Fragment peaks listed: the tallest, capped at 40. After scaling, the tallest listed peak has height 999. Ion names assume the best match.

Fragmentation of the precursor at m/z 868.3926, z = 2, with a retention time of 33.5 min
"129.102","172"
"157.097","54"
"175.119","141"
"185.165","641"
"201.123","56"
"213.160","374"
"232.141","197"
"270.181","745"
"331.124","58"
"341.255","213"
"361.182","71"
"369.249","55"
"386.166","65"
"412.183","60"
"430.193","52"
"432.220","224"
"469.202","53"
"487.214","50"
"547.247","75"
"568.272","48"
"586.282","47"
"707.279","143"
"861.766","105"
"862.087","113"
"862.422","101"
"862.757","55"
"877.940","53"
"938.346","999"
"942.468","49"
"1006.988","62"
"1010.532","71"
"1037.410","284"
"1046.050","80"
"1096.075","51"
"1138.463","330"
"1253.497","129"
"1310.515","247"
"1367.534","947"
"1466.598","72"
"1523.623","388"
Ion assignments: 175.119 y1 | 232.141 y2 | 361.182 y3 | 432.220 y4 | 547.247 y5 | 707.279 y6 | 938.346 y8 | 1037.410 y9 | 1138.463 y10 | 1253.497 y11 | 1310.515 y12 | 1367.534 y13 | 1466.598 y14 | 1523.623 y15 | 213.160 b2 | 270.181 b3 | 369.249 b4 | 185.165 a2 | 341.255 a4 | 129.102 int(GV-CO) | 157.097 int(GV) | 201.123 int(TV) | 331.124 int(GGDT)
Possible identities:
#1 VIGVGGDTVAC(+57.02)C(+57.02)DAEGR | 99%
Modified residues: carbamidomethylation on C11 and carbamidomethylation on C12
Elemental formula: C68H114N22O27S2
Explained intensity: 86%
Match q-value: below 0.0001
From protein: Signal peptidase I (FRAAL5788, Q0RDP6)
Measured neutral mass: 1734.771 Da

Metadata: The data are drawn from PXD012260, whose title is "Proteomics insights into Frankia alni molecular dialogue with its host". Source species: Frankia alni ACN14a. The sample: strain: ACN14a. Proteins were subjected to digestion with trypsin. Instrument of acquisition: Q Exactive.